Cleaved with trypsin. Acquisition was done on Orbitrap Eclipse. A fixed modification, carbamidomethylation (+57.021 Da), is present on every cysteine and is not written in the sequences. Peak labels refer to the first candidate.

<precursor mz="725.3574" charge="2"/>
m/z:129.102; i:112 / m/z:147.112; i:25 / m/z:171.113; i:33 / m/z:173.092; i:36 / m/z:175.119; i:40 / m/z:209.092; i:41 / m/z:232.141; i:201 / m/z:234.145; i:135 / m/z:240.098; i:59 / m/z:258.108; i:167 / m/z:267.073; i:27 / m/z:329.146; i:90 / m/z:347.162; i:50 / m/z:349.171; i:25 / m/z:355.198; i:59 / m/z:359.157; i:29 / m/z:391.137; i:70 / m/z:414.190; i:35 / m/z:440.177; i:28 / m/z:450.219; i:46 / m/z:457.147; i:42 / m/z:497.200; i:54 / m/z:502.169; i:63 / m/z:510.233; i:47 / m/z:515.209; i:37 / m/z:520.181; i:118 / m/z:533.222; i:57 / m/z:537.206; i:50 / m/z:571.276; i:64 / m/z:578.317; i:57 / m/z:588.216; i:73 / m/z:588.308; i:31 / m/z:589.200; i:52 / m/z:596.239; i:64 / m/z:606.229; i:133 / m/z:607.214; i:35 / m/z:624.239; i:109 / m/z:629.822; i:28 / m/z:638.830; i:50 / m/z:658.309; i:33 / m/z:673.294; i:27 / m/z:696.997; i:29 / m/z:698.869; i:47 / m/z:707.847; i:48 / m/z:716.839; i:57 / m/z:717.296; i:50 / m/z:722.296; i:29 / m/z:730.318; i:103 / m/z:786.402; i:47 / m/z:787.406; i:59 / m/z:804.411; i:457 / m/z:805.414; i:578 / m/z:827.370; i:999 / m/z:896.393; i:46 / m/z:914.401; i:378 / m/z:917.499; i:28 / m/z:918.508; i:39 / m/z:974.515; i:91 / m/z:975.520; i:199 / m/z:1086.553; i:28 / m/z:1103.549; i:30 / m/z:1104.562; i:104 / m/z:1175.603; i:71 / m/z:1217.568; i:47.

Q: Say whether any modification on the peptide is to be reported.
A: No modification to report.

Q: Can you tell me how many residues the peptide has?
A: Number of residues: 14.

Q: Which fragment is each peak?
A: y(7)+ (804.411) | b(3)-H2O+ (258.108) | y(2)+ (234.145) | y(1)-H2O+ (129.102) | y(9)+ (974.515) | b(4)-H2O+ (329.146) | PEKTD internal (571.276) | PEK internal (355.198) | y(5)+ (578.317) | prec-NH3++ (716.839) | b(6)+ (533.222) | b(4)+ (347.162) | y(7)-H2O+ (786.402) | y(4)+ (450.219) | b(6)-H2O+ (515.209) | PEKTDS internal (658.309) | y(10)+ (1103.549) | TAEG internal (359.157) | y(12)-NH3++ (629.822) | y(10)-NH3+ (1086.553) | y(8)+ (917.499) | y(3)+ (349.171) | y(1)+ (147.112)

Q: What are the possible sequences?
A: {"SSTAEGIPEKTDSK": "99%"}

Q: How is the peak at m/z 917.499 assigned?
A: The peak at m/z 917.499 comes from y(8)+, that is, the last 8 residues (IPEKTDSK), charge 1+.

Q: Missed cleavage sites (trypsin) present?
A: The number of missed sites is 1: after K10.

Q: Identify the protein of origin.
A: Protein TIC 62, chloroplastic (TIC62, Q8SKU2, Pisum sativum), residues 73 to 86; number of other genes with the same peptide: 1.

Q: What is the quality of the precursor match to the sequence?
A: Against the calculated m/z of 725.3570, the error is +0.5 ppm.